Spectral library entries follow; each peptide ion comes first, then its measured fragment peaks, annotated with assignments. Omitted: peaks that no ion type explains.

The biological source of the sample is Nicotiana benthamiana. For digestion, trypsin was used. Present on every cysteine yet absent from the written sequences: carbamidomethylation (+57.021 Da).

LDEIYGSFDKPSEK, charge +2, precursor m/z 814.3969
229.114,7 b_2;
330.160,7 a_3;
358.161,56 b_3;
363.185,5 y_3;
406.199,11 int EIY;
421.210,7 int IYGS;
442.226,6 y_4-H2O;
460.239,54 y_4;
471.244,52 b_4;
588.332,25 y_5;
616.298,6 b_5-H2O;
634.306,11 b_5;
686.339,5 y_6-NH3;
703.363,16 y_6;
757.851,8 y_13++;
758.351,15 y_13++ iso1;
778.358,12 b_7;
850.441,18 y_7;
937.471,11 y_8;
994.489,77 y_9;
1157.553,100 y_10;
1399.669,49 y_12
How sure: 99%

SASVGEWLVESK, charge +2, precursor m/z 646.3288
345.175,3 b_4;
363.188,19 y_3;
462.253,10 y_4;
575.336,24 y_5;
761.414,22 y_6;
947.479,100 y_8;
1046.543,22 y_9
How sure: 99%

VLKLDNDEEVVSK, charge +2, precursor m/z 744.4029
234.143,28 y_2;
333.215,8 y_3;
454.334,19 b_4;
474.145,6 int DNDE;
561.328,31 y_5;
569.370,34 b_5;
629.819,14 y_11-NH3++;
638.326,100 y_11++;
694.867,11 y_12++;
910.446,9 b_8-NH3;
919.423,8 y_8;
1016.458,8 y_9-H2O;
1034.466,30 y_9;
1056.510,9 b_9;
1130.518,9 y_10-NH3;
1138.544,6 b_10-NH3;
1147.545,22 y_10;
1155.582,21 b_10;
1254.642,8 b_11;
1275.648,28 y_11
How sure: 99%

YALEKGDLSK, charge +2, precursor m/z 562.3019
207.113,2 a_2;
235.106,2 b_2;
301.154,1 int KGD;
347.225,1 y_3;
480.772,2 y_9++;
519.272,6 y_5;
647.374,9 y_6;
662.353,1 b_6;
776.414,6 y_7;
777.385,4 b_7;
871.502,1 y_8-H2O;
889.503,18 y_8;
960.544,2 y_9;
977.504,2 b_9;
1123.598,100 precursor
How sure: 99%

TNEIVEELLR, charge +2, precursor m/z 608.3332
328.110,10 b_3-NH3;
345.135,16 b_3;
458.221,5 b_4;
530.324,7 y_4;
659.371,48 y_5;
686.326,3 b_6;
758.444,100 y_6;
854.501,9 y_7-NH3;
871.526,32 y_7;
1000.579,13 y_8
How sure: 99%